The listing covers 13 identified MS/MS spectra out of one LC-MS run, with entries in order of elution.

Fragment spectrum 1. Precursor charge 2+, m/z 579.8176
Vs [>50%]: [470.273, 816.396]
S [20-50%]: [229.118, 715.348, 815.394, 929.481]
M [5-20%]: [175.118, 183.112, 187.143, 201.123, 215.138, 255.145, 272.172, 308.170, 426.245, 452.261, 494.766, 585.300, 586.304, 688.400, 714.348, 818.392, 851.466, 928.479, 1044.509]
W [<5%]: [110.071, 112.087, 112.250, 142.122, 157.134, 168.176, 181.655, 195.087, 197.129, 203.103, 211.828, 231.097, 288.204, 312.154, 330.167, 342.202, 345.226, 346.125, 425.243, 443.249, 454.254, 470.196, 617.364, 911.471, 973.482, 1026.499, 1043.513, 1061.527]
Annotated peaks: y(1) +R at 175.118, y(2) +L at 288.204, y(5) +TVE at 617.364, y(6) +A at 688.400, y(7) +Y at 851.466, y(8)++ +H at 494.766, b(3) +LGH at 308.170, imm(H) at 110.071, imm(R-NH3) at 112.087
First choice: LGHYATVELR
Match probability: 90%
Calculated mass: 1157.6193 Da | Error: +1.2 ppm | Precursor neutral mass: 1157.621 Da
Probably mixed in: LDITEDPTPR, 2+, precursor 578.80. Ions: b(2) at 229.118, y(2) at 272.172, b(3) at 342.202, b(4) at 443.249, y(4) at 470.273, y(5) at 585.300, y(6) at 714.348, y(7) at 815.394, y(8) at 928.479

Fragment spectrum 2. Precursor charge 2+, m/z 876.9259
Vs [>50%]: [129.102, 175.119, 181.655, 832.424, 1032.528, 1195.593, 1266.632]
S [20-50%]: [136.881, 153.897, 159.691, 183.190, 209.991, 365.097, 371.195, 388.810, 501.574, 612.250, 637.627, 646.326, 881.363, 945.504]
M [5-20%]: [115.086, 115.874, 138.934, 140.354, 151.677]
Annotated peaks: y(1) +R at 175.119, y(6) at 646.326, y(8) +SV at 832.424, y(9) +L at 945.504, y(10) +S at 1032.528, y(11) +Y at 1195.593, y(12) +A at 1266.632
First choice: KGDADAYSLSVGEVADR
Match probability: 90%
Calculated mass: 1751.8326 Da | Error: +2.6 ppm | Precursor neutral mass: 1751.837 Da

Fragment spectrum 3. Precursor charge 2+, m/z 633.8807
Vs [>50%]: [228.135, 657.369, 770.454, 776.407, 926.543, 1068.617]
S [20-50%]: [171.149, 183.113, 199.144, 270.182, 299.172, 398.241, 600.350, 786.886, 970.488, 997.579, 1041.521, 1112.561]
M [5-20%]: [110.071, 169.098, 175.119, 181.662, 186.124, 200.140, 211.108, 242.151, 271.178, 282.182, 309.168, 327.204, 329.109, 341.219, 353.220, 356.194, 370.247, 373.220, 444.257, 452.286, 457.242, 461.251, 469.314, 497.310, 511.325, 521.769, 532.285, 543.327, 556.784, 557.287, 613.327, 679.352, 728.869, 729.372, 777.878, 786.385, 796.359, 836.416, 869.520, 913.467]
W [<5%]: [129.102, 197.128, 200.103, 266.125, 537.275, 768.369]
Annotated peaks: y(1) +R at 175.119, y(3) +PT at 373.220, y(4) +A at 444.257, y(5) +V at 543.327, y(6) +G at 600.350, y(7) +G at 657.369, y(8) +L at 770.454, y(9) +V at 869.520, y(10) +G at 926.543, y(11) +A at 997.579, y(12) +A at 1068.617, b(2) +VV at 199.144, b(3) +A at 270.182, b(4) +A at 341.219, b(5) +G at 398.241, b(6) +V at 497.310, y(3)-NH3 at 356.194, a(2) at 171.149, a(5) at 370.247, a(6) at 469.314, AP internal at 169.098, AAG internal at 200.103, AGV internal at 228.135, VAA internal at 242.151, VAAG internal at 299.172, GVLG internal at 327.204
First choice: VVAAGVLGGVAPTR
Match probability: 99%
Calculated mass: 1265.7456 Da | Error: +1.0 ppm | Precursor neutral mass: 1265.747 Da

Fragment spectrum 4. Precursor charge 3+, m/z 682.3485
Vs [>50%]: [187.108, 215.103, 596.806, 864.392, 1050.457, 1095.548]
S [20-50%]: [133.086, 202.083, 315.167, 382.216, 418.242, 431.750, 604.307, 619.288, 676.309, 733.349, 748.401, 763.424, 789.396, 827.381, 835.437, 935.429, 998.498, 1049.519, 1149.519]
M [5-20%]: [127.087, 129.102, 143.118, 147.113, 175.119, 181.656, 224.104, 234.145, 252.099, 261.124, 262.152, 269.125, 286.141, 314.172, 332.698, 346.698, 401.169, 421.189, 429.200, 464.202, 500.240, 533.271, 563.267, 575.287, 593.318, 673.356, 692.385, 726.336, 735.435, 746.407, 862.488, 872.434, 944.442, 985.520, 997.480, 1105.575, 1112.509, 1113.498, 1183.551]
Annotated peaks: y(1) +K at 147.113, y(2) +S at 234.145, y(4) +DD at 464.202, y(5) +V at 563.267, y(6) +Y at 726.336, y(7) +T at 827.381, y(9) +GI at 997.480, y(10) +D at 1112.509, y(11) +A at 1183.551, b(5) at 593.318, b(6) +V at 692.385, b(6)++ at 346.698, b(7) +A at 763.424, b(7)++ at 382.216, b(8) +V at 862.488, b(8)++ at 431.750, b(11) +ADG at 1105.575, y(1)-H2O at 129.102, b(7)-NH3 at 746.407, VAD internal at 286.141
First choice: HRAEVVAVADGITYVDDSK
Match probability: 99%
Calculated mass: 2044.0225 Da | Error: +0.6 ppm | Precursor neutral mass: 2044.024 Da
Probably mixed in: DVVDAMEADSGVR, 2+, precursor 682.31. Ions: y(1) at 175.119, b(2) at 215.103, b(3) at 314.172, y(4) at 418.242, b(4) at 429.200, b(5) at 500.240, y(5) at 533.271, y(6) at 604.307, y(7) at 733.349, y(8) at 864.392, y(9) at 935.429, y(10) at 1050.457, y(11) at 1149.519

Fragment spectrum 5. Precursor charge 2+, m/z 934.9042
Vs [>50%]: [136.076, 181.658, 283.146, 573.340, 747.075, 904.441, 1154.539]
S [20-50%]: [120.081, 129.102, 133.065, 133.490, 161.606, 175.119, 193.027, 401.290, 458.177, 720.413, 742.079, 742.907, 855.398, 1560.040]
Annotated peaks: y(1) +R at 175.119, y(3) +LI at 401.290, y(5) +GD at 573.340, y(8) +SED at 904.441, y(10) +SY at 1154.539, b(3) +FYM(ox) at 458.177, a(2) at 283.146, imm(F) at 120.081, imm(Y) at 136.076
First choice: FYM(ox)EQSYSEDGDLIR
Match probability: 90%
Calculated mass: 1867.7934 Da | Error: +0.2 ppm | Precursor neutral mass: 1867.794 Da

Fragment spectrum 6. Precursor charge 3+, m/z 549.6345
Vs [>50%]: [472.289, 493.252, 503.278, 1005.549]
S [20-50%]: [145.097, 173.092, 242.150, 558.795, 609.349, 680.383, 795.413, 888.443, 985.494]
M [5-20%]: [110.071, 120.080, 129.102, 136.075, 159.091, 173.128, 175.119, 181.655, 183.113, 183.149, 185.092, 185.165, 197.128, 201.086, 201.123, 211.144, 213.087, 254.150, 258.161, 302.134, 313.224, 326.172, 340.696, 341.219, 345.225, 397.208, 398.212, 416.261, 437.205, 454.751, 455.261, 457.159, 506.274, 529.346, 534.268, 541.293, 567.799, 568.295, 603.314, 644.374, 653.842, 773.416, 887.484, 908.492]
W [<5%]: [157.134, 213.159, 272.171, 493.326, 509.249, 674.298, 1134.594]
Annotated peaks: y(1) +R at 175.119, y(4) +PSL at 472.289, y(5) +H at 609.349, y(6) +A at 680.383, y(6)++ at 340.696, y(7) +D at 795.413, y(7)++ at 398.212, y(8) +L at 908.492, y(8)++ at 454.751, y(9) +P at 1005.549, y(9)++ at 503.278, y(10) +E at 1134.594, y(10)++ at 567.799, y(11)++ +A at 603.314, y(12)++ +T at 653.842, b(3) +GAL at 242.150, b(4) +V at 341.219, y(4)-NH3 at 455.261, y(10)-H2O++ at 558.795, a(4) at 313.224, TA-CO internal at 145.097, TA internal at 173.092, VT-CO internal at 173.128, VT-H2O internal at 183.113, PS internal at 185.092, LV-CO internal at 185.165, AE internal at 201.086, VT internal at 201.123, LV internal at 213.159, TAE internal at 302.134, PLDA internal at 397.208, PLDAH internal at 534.268, imm(H) at 110.071
First choice: GALVTAEPLDAHPSLR
Match probability: 99%
Calculated mass: 1645.8788 Da | Error: +1.8 ppm | Precursor neutral mass: 1645.882 Da
Probably mixed in: IPDEDLAGLR, 2+, precursor 549.79. Ions: b(2) at 211.144, b(3) at 326.172, y(3) at 345.225, y(4) at 416.261, y(5) at 529.346, y(6) at 644.374, y(7) at 773.416, y(8) at 888.443, y(9) at 985.494

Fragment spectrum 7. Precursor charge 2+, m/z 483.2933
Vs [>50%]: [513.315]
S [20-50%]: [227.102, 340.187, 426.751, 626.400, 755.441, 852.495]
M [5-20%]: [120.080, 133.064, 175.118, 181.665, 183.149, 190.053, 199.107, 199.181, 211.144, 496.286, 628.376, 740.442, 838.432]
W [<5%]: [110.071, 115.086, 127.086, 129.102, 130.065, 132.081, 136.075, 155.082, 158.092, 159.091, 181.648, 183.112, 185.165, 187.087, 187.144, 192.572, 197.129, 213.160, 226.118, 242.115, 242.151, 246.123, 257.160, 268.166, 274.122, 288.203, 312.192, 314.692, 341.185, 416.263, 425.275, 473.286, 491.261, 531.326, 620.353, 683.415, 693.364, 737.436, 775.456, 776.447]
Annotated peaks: y(1) +R at 175.118, y(2) +L at 288.203, y(3) +Q at 416.263, y(4) +P at 513.315, y(4)++ at 257.160, y(5) +I at 626.400, y(6) +E at 755.441, y(7) +P at 852.495, y(7)++ at 426.751, b(2) +LP at 211.144, b(3) +E at 340.187, y(1)-NH3 at 158.092, y(4)-NH3 at 496.286, y(6)-H2O at 737.436, a(2) at 183.149, a(3) at 312.192, PE-CO internal at 199.107, PQ internal at 226.118, PE internal at 227.102, QL internal at 242.151
First choice: LPEIPQLR
Match probability: 99%
Calculated mass: 964.5706 Da | Error: +1.5 ppm | Precursor neutral mass: 964.572 Da

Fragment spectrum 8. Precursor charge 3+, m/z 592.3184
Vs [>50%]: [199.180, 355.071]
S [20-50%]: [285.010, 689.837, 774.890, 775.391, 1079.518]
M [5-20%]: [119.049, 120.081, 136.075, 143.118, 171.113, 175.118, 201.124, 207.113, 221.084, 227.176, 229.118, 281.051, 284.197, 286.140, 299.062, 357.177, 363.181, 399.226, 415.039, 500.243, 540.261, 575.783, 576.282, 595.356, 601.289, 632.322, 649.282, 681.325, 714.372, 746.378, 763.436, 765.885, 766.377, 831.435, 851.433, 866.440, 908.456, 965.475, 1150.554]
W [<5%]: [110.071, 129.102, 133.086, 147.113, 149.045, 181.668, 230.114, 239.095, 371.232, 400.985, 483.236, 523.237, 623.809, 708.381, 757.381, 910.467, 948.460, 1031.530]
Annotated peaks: y(1) +R at 175.118, y(3) +GM at 363.181, y(4) +H at 500.243, y(5) +T at 601.289, y(6) +L at 714.372, y(7) +H at 851.433, y(8) +G at 908.456, y(9) +G at 965.475, y(9)++ at 483.236, y(10) +N at 1079.518, y(10)++ at 540.261, y(11) +A at 1150.554, y(11)++ at 575.783, y(12)++ +L at 632.322, y(13)++ +D at 689.837, y(14)++ +L at 746.378, y(15)++ +G at 774.890, y(16)++ +L at 831.435, b(2) +LL at 227.176, b(3) +G at 284.197, y(12)-NH3++ at 623.809, y(13)-NH3++ at 681.325, y(15)-H2O++ at 765.885, y(15)-NH3++ at 766.377, a(2) at 199.180, LG-CO internal at 143.118, LG internal at 171.113, LD-CO internal at 201.124, LD internal at 229.118, GLD internal at 286.140, LGLD internal at 399.226, imm(H) at 110.071, y(11)++ M+1 at 576.282, y(15)++ M+1 at 775.391
First choice: LLGLDLANGGHLTHGMR
Match probability: 99%
Calculated mass: 1773.9308 Da | Error: +1.4 ppm | Precursor neutral mass: 1773.933 Da

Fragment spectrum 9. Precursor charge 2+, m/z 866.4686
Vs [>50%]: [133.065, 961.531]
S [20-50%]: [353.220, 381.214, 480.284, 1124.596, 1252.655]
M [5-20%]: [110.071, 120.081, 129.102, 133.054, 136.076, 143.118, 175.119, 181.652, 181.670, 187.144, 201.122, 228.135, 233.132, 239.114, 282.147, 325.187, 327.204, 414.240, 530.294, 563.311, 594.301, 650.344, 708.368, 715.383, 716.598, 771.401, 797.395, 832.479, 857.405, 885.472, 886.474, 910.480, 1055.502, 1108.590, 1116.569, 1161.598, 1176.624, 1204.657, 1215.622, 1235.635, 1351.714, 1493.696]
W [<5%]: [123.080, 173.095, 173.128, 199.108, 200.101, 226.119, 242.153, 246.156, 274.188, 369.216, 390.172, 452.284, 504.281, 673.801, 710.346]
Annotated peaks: y(1) +R at 175.119, y(2) +V at 274.188, y(5) +TST at 563.311, y(6) +S at 650.344, y(9) +PTL at 961.531, y(10) +Y at 1124.596, y(11) +Q at 1252.655, y(12) +V at 1351.714, b(3) +(pyro)-QVA at 282.147, b(4) +V at 381.214, b(5) +V at 480.284, b(7) +QY at 771.401, y(11)-NH3 at 1235.635, a(4) at 353.220, a(5) at 452.284, LS-CO internal at 173.128, PT internal at 199.108, LS internal at 201.122, VQ internal at 228.135, VVQ internal at 327.204, imm(Y) at 136.076
First choice: (pyro)-QVAVVQYPTLSTSTVR
Match probability: 99%
Calculated mass: 1730.9203 Da | Error: +1.4 ppm | Precursor neutral mass: 1730.923 Da

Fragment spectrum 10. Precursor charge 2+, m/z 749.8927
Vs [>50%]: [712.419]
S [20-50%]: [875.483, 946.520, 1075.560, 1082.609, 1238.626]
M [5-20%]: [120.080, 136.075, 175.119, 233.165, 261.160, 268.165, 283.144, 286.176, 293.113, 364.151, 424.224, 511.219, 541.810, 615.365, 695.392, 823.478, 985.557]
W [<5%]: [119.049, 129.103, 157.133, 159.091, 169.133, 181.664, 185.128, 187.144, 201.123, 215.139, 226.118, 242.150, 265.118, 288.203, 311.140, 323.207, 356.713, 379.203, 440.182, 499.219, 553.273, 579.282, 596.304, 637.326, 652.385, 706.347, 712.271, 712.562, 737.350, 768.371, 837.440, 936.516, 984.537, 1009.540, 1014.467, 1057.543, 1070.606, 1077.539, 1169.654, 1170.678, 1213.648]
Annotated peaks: y(1) +R at 175.119, y(2) +I at 288.203, y(5) +PMV at 615.365, y(6) +P at 712.419, y(6)++ at 356.713, y(7) +Y at 875.483, y(8) +A at 946.520, y(9) +E at 1075.560, y(10) +Y at 1238.626, b(2) +LF at 261.160, b(3) +Y at 424.224, b(4) +E at 553.273, y(6)-NH3 at 695.392, y(9)-H2O at 1057.543, a(2) at 233.165, YE-CO internal at 265.118, FY-CO internal at 283.144, YE internal at 293.113, FY internal at 311.140, YEA internal at 364.151, FYE internal at 440.182, FYEA internal at 511.219, imm(F) at 120.080, imm(Y) at 136.075
First choice: LFYEAYPPMVIR
Match probability: 99%
Calculated mass: 1497.7690 Da | Error: +1.2 ppm | Precursor neutral mass: 1497.771 Da

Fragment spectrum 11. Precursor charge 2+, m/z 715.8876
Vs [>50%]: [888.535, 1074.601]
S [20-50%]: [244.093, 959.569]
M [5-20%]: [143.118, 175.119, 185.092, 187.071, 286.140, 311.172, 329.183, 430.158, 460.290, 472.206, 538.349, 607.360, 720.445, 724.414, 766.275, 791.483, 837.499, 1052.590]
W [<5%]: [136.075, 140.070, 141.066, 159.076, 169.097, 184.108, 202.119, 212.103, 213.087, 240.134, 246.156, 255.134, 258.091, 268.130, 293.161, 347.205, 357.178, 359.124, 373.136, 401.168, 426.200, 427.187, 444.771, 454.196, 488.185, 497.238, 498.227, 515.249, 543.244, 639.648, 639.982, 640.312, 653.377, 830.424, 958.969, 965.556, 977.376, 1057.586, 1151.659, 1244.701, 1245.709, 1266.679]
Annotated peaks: y(1) +R at 175.119, y(2) +A at 246.156, y(3) +T at 347.205, y(4) +L at 460.290, y(5) +F at 607.360, y(6) +L at 720.445, y(7) +A at 791.483, y(8) +P at 888.535, y(8)++ at 444.771, y(9) +A at 959.569, y(10) +D at 1074.601, y(12) +GI at 1244.701, b(2) +AD at 187.071, b(3) +G at 244.093, b(4) +I at 357.178, b(5) +D at 472.206, b(6) +A at 543.244, b(5)-H2O at 454.196, a(2) at 159.076, a(4) at 329.183, a(6) at 515.249, AP internal at 169.097, APA internal at 240.134, DGI internal at 286.140, DGID internal at 401.168, y(12) M+1 at 1245.709
First choice: ADGIDAPALFLTAR
Match probability: 99%
Calculated mass: 1429.7565 Da | Error: +2.9 ppm | Precursor neutral mass: 1429.761 Da
Probably mixed in: QTPC(cam)TEYDVSQLADHLLR, 3+, precursor 716.01. Ions: y(4) at 538.349, y(5) at 653.377, y(6) at 724.414, y(7) at 837.499, y(8) at 965.556, y(9) at 1052.590, y(10) at 1151.659, y(11) at 1266.679

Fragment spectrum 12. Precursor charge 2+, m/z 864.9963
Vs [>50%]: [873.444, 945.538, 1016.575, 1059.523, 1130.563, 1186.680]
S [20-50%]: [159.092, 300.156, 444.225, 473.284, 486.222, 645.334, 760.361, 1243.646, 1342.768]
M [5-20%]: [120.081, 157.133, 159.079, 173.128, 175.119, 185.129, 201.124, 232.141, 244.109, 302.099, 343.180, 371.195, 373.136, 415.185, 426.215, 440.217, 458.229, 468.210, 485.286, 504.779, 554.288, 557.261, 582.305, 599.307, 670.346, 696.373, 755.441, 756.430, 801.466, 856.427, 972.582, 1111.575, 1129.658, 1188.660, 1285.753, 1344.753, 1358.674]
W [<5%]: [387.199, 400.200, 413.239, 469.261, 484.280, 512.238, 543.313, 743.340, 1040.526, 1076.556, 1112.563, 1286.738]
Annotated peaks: y(1) +R at 175.119, y(4) +LNA at 473.284, y(9) at 972.582, y(11) +SE at 1188.660, y(13) +GV at 1344.753
First choice: VALTGVSETALLTLNAR
Match probability: 90%
Calculated mass: 1727.9781 Da | Error: -0.1 ppm | Precursor neutral mass: 1727.978 Da
Probably mixed in: LADADLAWLDGDQLGR, 2+, precursor 864.93. Ions: b(2) at 185.129, y(2) at 232.141, b(3) at 300.156, b(4) at 371.195, b(5) at 486.222, b(6) at 599.307, y(6) at 645.334, b(7) at 670.346, y(7) at 760.361, y(8) at 873.444, y(9) at 1059.523, y(10) at 1130.563, y(11) at 1243.646, y(12) at 1358.674

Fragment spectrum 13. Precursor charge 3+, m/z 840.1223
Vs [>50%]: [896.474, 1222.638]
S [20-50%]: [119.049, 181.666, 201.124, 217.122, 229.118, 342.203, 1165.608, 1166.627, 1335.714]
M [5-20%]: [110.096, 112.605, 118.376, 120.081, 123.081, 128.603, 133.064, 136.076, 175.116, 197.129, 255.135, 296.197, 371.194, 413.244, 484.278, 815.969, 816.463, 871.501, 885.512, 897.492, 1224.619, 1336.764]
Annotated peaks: y(1) +R at 175.116, y(8) at 896.474, y(11) +PTA at 1165.608, y(12) +G at 1222.638, y(13) +I at 1335.714, y(16)++ +PVV at 815.969, b(2) +DL at 229.118, b(3) +L at 342.203, b(4) +A at 413.244, b(5) +A at 484.278, a(2) at 201.124, PV internal at 197.129, PVV internal at 296.197, imm(F) at 120.081
First choice: DLLAAFADAPVVIGPTAPMLTAAHR
Match probability: 90%
Calculated mass: 2517.3414 Da | Error: +1.5 ppm | Precursor neutral mass: 2517.345 Da

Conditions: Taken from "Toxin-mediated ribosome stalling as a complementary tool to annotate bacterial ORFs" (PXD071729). The sample was obtained from Mycobacterium tuberculosis H37Rv. The protein sample was treated with trypsin for digestion. The measurements were made on Orbitrap Eclipse.